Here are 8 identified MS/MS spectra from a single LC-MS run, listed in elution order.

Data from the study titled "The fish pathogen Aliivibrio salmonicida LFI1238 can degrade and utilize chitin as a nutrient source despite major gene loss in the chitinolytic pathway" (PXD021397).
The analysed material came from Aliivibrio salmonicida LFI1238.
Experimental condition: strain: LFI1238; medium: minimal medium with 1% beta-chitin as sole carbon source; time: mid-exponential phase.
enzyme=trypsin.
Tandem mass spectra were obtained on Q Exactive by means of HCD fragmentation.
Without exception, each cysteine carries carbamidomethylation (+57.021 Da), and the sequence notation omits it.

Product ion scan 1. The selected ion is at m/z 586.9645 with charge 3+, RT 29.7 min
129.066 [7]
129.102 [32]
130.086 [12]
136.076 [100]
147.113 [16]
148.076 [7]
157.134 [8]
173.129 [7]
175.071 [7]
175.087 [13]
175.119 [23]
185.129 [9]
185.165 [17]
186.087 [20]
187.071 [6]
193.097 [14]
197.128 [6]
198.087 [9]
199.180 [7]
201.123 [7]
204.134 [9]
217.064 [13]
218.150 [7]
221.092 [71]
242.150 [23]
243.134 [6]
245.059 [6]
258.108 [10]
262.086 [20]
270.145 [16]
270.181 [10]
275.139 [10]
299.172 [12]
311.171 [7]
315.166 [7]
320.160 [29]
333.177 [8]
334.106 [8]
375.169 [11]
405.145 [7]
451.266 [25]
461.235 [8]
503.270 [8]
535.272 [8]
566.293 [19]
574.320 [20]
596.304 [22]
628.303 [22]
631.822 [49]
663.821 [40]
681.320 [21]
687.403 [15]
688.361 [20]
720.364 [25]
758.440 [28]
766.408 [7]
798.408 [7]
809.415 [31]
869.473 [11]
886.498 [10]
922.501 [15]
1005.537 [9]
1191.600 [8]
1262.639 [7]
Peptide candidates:
1. YGVIAGEM[+15.9949]IKDDLYR (99%)
Intensity explained: 64%
Measured neutral mass: 1757.872 Da
Residues whose order the peaks leave open: G6-E7, L13-Y14
Peak identities:
m/z 129.07: internal-AG
m/z 136.08: immonium Y
m/z 157.13: internal-IA-CO
m/z 175.12: y1
m/z 185.13: internal-IA
m/z 187.07: internal-GE
m/z 193.10: a2
m/z 221.09: b2
m/z 242.15: internal-IAG
m/z 258.11: internal-AGE
m/z 270.18: internal-GVI
m/z 275.14: y4-NH3²⁺
m/z 320.16: b3
m/z 334.11: internal-GEM[+15.9949]
m/z 405.15: internal-AGEM[+15.9949]
m/z 451.27: y3
m/z 503.27: y8-CH4SO²⁺
m/z 535.27: y8²⁺
m/z 566.29: y4
m/z 596.30: y10-CH4SO²⁺
m/z 628.30: y10²⁺
m/z 631.82: y11-CH4SO²⁺
m/z 663.82: y11²⁺
m/z 681.32: y5
m/z 688.36: y12-CH4SO²⁺
m/z 720.36: y12²⁺
m/z 766.41: y14-CH4SO²⁺
m/z 798.41: y14²⁺
m/z 809.42: y6
m/z 922.50: y7
m/z 1005.54: y8-CH4SO
m/z 1191.60: y10-CH4SO
m/z 1262.64: y11-CH4SO

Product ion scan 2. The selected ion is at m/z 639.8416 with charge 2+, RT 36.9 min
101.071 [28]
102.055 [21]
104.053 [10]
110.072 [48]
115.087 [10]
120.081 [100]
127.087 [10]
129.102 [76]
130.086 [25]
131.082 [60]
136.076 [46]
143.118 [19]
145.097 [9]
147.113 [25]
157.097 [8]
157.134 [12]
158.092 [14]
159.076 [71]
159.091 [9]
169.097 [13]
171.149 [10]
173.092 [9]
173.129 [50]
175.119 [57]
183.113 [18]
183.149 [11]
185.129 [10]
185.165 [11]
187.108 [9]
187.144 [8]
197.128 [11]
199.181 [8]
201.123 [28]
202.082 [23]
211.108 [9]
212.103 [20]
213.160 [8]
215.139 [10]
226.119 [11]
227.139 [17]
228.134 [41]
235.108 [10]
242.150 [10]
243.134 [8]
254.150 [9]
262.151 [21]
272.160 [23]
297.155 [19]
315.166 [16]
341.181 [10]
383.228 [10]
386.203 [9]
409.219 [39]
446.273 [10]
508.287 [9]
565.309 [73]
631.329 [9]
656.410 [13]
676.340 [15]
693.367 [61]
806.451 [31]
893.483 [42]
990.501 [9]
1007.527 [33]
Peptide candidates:
1. SALNSLQGVFSR (99%)
Intensity explained: 70%
Measured neutral mass: 1277.669 Da
Residues whose order the peaks leave open: S1-A2
Peak identities:
m/z 101.07: immonium Q
m/z 120.08: immonium F
m/z 129.10: internal-GV-CO
m/z 131.08: a2
m/z 157.10: internal-GV
m/z 157.13: internal-AL-CO
m/z 158.09: y1-NH3
m/z 159.08: b2
m/z 173.13: internal-SL-CO
m/z 175.12: y1
m/z 183.11: internal-SL-H2O
m/z 185.13: internal-AL
m/z 201.12: internal-SL
m/z 202.08: internal-NS
m/z 228.13: internal-LN
m/z 235.11: internal-FS
m/z 242.15: internal-LQ
m/z 254.15: b3-H2O
m/z 262.15: y2
m/z 272.16: b3
m/z 297.16: internal-LNS-H2O
m/z 315.17: internal-LNS
m/z 386.20: b4
m/z 409.22: y3
m/z 508.29: y4
m/z 565.31: y5
m/z 631.33: parent-NH3²⁺
m/z 676.34: y6-NH3
m/z 693.37: y6
m/z 806.45: y7
m/z 893.48: y8
m/z 990.50: y9-NH3
m/z 1007.53: y9

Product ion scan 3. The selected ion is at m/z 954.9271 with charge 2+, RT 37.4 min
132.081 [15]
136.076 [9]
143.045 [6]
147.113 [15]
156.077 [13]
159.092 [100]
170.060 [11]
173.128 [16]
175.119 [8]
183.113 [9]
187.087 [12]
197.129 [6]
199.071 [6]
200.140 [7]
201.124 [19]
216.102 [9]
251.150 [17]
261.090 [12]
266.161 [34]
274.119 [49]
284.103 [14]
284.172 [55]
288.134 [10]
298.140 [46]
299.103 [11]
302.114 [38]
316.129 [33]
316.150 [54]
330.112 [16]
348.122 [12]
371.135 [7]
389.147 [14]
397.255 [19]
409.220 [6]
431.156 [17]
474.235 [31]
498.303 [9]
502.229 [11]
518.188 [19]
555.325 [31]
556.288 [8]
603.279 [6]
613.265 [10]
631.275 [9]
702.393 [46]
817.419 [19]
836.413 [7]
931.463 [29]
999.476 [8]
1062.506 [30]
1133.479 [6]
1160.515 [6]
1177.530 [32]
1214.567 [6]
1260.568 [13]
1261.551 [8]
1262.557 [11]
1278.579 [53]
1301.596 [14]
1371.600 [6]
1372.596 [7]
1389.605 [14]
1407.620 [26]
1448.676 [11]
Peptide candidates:
1. LSDWETDMNDFGTLHK (99%)
Intensity explained: 82%
Measured neutral mass: 1907.840 Da
Residues whose order the peaks leave open: L1-S2
Peak identities:
m/z 147.11: y1
m/z 159.09: immonium W
m/z 173.13: a2
m/z 183.11: b2-H2O
m/z 201.12: b2
m/z 251.15: internal-LH
m/z 266.16: y2-H2O
m/z 274.12: internal-DW-CO
m/z 284.17: y2
m/z 288.13: internal-WE-CO
m/z 298.14: b3-H2O
m/z 302.11: internal-DW
m/z 316.13: internal-WE
m/z 316.15: b3
m/z 330.11: internal-TDM-H2O
m/z 348.12: internal-TDM
m/z 371.14: internal-SDW-H2O
m/z 389.15: internal-SDW
m/z 397.26: y3
m/z 409.22: internal-GTLH
m/z 431.16: internal-DWE
m/z 474.24: a4
m/z 498.30: y4
m/z 502.23: b4
m/z 518.19: internal-SDWE
m/z 555.33: y5
m/z 603.28: a5
m/z 613.27: b5-H2O
m/z 631.28: b5
m/z 702.39: y6
m/z 817.42: y7
m/z 931.46: y8
m/z 1062.51: y9
m/z 1177.53: y10
m/z 1260.57: y11-H2O
m/z 1261.55: y11-NH3
m/z 1262.56: y11-NH3 isotope
m/z 1278.58: y11
m/z 1389.61: y12-H2O
m/z 1407.62: y12

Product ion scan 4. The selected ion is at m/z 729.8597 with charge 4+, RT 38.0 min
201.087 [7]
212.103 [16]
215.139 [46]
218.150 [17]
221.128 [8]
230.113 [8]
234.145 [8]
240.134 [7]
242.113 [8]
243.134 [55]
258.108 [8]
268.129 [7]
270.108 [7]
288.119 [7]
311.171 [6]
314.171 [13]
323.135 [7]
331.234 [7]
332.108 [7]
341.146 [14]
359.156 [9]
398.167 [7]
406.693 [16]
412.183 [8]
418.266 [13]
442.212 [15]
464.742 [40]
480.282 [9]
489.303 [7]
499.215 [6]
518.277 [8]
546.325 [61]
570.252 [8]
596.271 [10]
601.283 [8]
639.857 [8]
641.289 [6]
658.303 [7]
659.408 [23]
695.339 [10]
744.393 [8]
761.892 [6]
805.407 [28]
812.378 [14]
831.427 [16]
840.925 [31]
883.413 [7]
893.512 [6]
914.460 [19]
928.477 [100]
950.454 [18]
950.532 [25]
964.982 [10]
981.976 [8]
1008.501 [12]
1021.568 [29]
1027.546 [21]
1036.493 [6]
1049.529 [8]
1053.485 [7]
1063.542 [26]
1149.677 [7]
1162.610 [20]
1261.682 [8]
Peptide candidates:
1. IEASAEGATASTFASEDEKAGYAIGASLAK (99%)
Intensity explained: 54%
Measured neutral mass: 2915.410 Da
Residues whose order the peaks leave open: I1-E2, S4-E6, A8-A10, E16-D17, E18-K19, Y22-A23, A29-K30
Peak identities:
m/z 201.09: internal-EA
m/z 212.10: internal-ASA-H2O
m/z 215.14: a2
m/z 218.15: y2
m/z 230.11: internal-ASA
m/z 243.13: b2
m/z 258.11: internal-AEG
m/z 270.11: internal-EAS-H2O
m/z 288.12: internal-EAS
m/z 314.17: b3
m/z 331.23: y3
m/z 332.11: internal-SED
m/z 359.16: internal-EASA
m/z 418.27: y4
m/z 489.30: y5
m/z 546.33: y6
m/z 601.28: b6
m/z 639.86: y13²⁺
m/z 658.30: b7
m/z 659.41: y7
m/z 761.89: y15²⁺
m/z 805.41: y16²⁺
m/z 812.38: b9-H2O
m/z 840.93: y17²⁺
m/z 883.41: b10-H2O
m/z 893.51: y9
m/z 914.46: y18²⁺
m/z 950.53: y10
m/z 964.98: y19²⁺
m/z 1008.50: y20²⁺
m/z 1021.57: y11
m/z 1261.68: y13-NH3
Probable co-eluting peptide: LKTQGSGYDLVVPSTYFVSK/3 at m/z 730.39, with y2 234.15, y4 480.28, y6 744.39, y7 831.43, y8 928.48, b9 950.45, y9 1027.55, b10 1063.54, b11 1162.61

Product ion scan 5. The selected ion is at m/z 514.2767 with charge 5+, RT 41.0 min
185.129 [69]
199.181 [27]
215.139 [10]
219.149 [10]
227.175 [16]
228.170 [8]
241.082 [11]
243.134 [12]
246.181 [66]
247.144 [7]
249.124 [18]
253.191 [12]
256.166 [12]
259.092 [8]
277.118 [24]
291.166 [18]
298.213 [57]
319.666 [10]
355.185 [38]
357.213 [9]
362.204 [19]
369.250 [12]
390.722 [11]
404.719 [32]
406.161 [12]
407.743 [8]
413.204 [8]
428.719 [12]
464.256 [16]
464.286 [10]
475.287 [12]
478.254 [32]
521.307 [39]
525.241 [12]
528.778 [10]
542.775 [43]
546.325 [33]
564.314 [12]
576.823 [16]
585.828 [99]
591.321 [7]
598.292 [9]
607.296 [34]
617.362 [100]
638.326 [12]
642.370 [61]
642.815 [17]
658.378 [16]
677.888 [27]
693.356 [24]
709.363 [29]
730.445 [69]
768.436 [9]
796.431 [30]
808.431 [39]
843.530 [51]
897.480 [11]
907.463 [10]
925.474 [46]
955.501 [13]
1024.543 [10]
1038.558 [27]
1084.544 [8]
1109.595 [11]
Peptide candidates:
1. SGKDHLAVFEEALENIRPSVEVK (99%)
Intensity explained: 56%
Measured neutral mass: 2566.347 Da
Residues whose order the peaks leave open: S1-H5, P18-E21, V22-K23
Peak identities:
m/z 185.13: internal-LA
m/z 215.14: internal-LE-CO
m/z 219.15: internal-VF-CO
m/z 228.17: y2-H2O
m/z 241.08: internal-EE-H2O
m/z 243.13: internal-LE
m/z 246.18: y2
m/z 247.14: internal-VF
m/z 249.12: internal-FE-CO
m/z 259.09: internal-EE
m/z 277.12: internal-FE
m/z 319.67: b6²⁺
m/z 355.19: b7²⁺
m/z 357.21: y3-H2O
m/z 404.72: b8²⁺
m/z 406.16: internal-FEE
m/z 407.74: y7²⁺
m/z 413.20: internal-PSVE
m/z 464.29: y8²⁺
m/z 478.25: b9²⁺
m/z 521.31: y9²⁺
m/z 525.24: b5
m/z 542.78: b10²⁺
m/z 576.82: y10-H2O²⁺
m/z 585.83: y10²⁺
m/z 598.29: b11-H2O²⁺
m/z 607.30: b11²⁺
m/z 638.33: b6
m/z 642.37: y11²⁺
m/z 642.82: b12²⁺
m/z 658.38: y6
m/z 677.89: y12²⁺
m/z 709.36: b7
m/z 808.43: b8
m/z 955.50: b9
m/z 1084.54: b10

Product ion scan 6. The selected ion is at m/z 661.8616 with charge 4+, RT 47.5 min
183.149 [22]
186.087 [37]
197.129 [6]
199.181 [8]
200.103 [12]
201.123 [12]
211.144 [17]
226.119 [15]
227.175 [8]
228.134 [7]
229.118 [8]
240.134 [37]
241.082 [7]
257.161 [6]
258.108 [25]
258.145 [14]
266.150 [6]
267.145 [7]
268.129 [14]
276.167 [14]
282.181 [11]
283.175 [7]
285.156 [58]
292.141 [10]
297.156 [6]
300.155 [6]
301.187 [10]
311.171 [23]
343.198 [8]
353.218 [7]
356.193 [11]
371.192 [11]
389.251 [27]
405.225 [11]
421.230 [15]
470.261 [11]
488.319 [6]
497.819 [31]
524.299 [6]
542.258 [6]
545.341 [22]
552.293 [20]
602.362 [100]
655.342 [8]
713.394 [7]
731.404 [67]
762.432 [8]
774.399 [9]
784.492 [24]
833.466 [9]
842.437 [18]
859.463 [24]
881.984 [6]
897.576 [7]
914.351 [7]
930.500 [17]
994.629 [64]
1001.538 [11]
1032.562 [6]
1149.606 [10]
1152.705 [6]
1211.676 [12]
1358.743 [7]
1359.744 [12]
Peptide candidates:
1. NAVAADLVQPGHIFPLAAQEGGVLTR (99%)
Intensity explained: 66%
Measured neutral mass: 2643.417 Da
Residues whose order the peaks leave open: N1-A2, A5-D6, V8-Q9, P10-I13, P15-L16, T25-R26
Peak identities:
m/z 183.15: internal-PL-CO
m/z 186.09: b2
m/z 200.10: internal-AQ
m/z 201.12: internal-DL-CO
m/z 211.14: internal-PL
m/z 226.12: internal-QP
m/z 228.13: internal-VQ
m/z 229.12: internal-DL
m/z 257.16: a3
m/z 258.11: internal-QE
m/z 267.15: b3-H2O
m/z 268.13: b3-NH3
m/z 276.17: y2
m/z 282.18: internal-PLA
m/z 285.16: b3
m/z 292.14: internal-PGH
m/z 300.16: internal-ADL
m/z 353.22: internal-PLAA
m/z 356.19: b4
m/z 371.19: internal-AADL
m/z 389.25: y3
m/z 405.23: internal-PGHI
m/z 421.23: y8-H2O²⁺
m/z 488.32: y4
m/z 542.26: b6
m/z 545.34: y5
m/z 552.29: internal-PGHIF
m/z 602.36: y6
m/z 655.34: b7
m/z 713.39: y7-H2O
m/z 731.40: y7
m/z 842.44: y8-NH3
m/z 859.46: y8
m/z 881.98: y17²⁺
m/z 930.50: y9
m/z 1001.54: y10
m/z 1211.68: y12
m/z 1358.74: y13
Probable co-eluting peptide: GLSAPIGSLLLGPK/2 at m/z 661.91, with b3 258.15, y3 301.19, y8 784.49, y9 897.58, y10 994.63, y12 1152.71

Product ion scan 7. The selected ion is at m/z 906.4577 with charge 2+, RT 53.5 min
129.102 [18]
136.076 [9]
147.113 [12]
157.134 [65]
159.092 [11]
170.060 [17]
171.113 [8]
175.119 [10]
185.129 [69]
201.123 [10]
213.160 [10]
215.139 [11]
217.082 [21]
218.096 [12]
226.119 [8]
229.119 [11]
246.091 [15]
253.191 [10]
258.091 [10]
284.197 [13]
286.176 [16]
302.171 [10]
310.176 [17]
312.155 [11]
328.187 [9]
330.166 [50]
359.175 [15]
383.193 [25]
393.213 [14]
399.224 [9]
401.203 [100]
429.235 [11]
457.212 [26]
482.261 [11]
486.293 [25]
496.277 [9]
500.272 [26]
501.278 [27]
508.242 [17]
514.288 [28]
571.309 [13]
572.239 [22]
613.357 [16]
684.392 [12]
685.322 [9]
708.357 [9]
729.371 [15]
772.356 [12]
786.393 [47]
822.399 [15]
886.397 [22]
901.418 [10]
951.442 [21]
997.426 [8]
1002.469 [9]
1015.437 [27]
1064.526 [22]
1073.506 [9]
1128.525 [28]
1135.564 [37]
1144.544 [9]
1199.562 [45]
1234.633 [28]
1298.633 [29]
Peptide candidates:
1. AITDIVALENSLDM[+15.9949]YK (99%)
Intensity explained: 77%
Measured neutral mass: 1810.901 Da
Residues whose order the peaks leave open: A1-I2
Peak identities:
m/z 129.10: y1-H2O
m/z 136.08: immonium Y
m/z 147.11: y1
m/z 157.13: a2
m/z 171.11: internal-VA
m/z 185.13: b2
m/z 201.12: internal-SL
m/z 213.16: internal-IV
m/z 215.14: internal-IT
m/z 217.08: internal-TD
m/z 229.12: internal-DI
m/z 284.20: internal-IVA
m/z 286.18: b3
m/z 310.18: y2
m/z 312.16: internal-ITD-H2O
m/z 328.19: internal-DIV
m/z 330.17: internal-ITD
m/z 383.19: b4-H2O
m/z 393.21: y3-CH4SO
m/z 399.22: internal-DIVA
m/z 401.20: b4
m/z 429.24: internal-TDIV
m/z 457.21: y3
m/z 486.29: a5
m/z 496.28: b5-H2O
m/z 508.24: y4-CH4SO
m/z 514.29: b5
m/z 572.24: y4
m/z 613.36: b6
m/z 684.39: b7
m/z 685.32: y5
m/z 708.36: y6-CH4SO
m/z 772.36: y6
m/z 822.40: y7-CH4SO
m/z 886.40: y7
m/z 951.44: y8-CH4SO
m/z 997.43: y8-H2O
m/z 1015.44: y8
m/z 1064.53: y9-CH4SO
m/z 1128.53: y9
m/z 1135.56: y10-CH4SO
m/z 1199.56: y10
m/z 1234.63: y11-CH4SO
m/z 1298.63: y11

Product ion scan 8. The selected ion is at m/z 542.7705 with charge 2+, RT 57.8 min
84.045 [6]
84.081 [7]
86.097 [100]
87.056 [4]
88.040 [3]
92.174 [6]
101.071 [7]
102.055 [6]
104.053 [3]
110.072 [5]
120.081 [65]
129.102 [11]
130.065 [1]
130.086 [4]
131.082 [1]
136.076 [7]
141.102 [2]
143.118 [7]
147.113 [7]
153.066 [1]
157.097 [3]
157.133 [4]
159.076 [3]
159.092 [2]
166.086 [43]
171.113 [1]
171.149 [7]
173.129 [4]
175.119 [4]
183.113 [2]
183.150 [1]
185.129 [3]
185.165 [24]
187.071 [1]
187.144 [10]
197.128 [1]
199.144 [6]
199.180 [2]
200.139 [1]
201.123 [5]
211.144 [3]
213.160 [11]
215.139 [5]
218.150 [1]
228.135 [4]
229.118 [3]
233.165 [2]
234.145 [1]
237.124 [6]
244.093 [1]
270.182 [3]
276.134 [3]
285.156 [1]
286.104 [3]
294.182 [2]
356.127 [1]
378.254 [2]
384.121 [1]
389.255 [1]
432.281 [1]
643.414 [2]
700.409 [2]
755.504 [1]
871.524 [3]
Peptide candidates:
1. VGLFQDTSAF (90%)
Intensity explained: 59%
Measured neutral mass: 1083.526 Da
Residues whose order the peaks leave open: V1-G2, F4-S8
Peak identities:
m/z 84.05: immonium Q-NH3
m/z 86.10: immonium L/I
m/z 88.04: immonium D
m/z 101.07: immonium Q
m/z 120.08: immonium F
m/z 129.10: a2
m/z 131.08: internal-SA-CO
m/z 143.12: internal-GL-CO
m/z 157.10: b2
m/z 159.08: internal-SA
m/z 166.09: y1
m/z 171.11: internal-GL
m/z 237.12: y2
m/z 244.09: internal-QD
m/z 270.18: b3
m/z 276.13: internal-FQ